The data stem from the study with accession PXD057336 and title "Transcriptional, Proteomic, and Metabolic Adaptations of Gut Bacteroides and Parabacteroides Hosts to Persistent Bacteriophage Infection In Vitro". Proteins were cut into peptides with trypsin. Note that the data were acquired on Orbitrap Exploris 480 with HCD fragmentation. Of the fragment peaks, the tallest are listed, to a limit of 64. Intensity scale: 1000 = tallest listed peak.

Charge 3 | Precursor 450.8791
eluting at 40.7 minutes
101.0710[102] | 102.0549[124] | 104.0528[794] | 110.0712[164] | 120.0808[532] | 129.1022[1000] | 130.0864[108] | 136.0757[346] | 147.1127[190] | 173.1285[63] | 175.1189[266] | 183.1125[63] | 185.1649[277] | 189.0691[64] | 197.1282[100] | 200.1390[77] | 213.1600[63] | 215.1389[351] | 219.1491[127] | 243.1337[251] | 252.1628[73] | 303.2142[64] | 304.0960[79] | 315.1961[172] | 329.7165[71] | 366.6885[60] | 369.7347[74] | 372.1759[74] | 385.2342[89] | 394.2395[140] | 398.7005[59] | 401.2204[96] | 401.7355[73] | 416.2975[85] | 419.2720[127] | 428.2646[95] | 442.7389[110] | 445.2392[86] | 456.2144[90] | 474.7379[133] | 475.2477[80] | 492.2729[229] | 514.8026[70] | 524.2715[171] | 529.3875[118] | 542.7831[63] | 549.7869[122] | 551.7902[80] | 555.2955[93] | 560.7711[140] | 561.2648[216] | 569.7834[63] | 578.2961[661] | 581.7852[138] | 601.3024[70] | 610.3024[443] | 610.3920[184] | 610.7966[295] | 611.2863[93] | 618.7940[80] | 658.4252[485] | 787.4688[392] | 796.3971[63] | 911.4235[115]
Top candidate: MGDVM[+15.9949]GDLQGRR, probability 99%
Precursor error: -1.9 ppm | Share of listed intensity explained: 22% | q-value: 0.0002 | Measured neutral mass: 1349.615 Da | Residues the ladder does not order: M1-G2, G6-D7, L8-R11
Peak assignments: 175.1189 [y(1)], 315.1961 [y(5)^2], 401.2204 [y(7)^2], 474.7379 [y(8)^2], 524.2715 [y(9)^2], 581.7852 [y(10)^2], 189.0691 [b(2)], 304.0960 [b(3)], 442.7389 [y(8)-CH4SO^2], 492.2729 [y(9)-CH4SO^2], 549.7869 [y(10)-CH4SO^2], 101.0710 [imm Q], 104.0528 [imm M]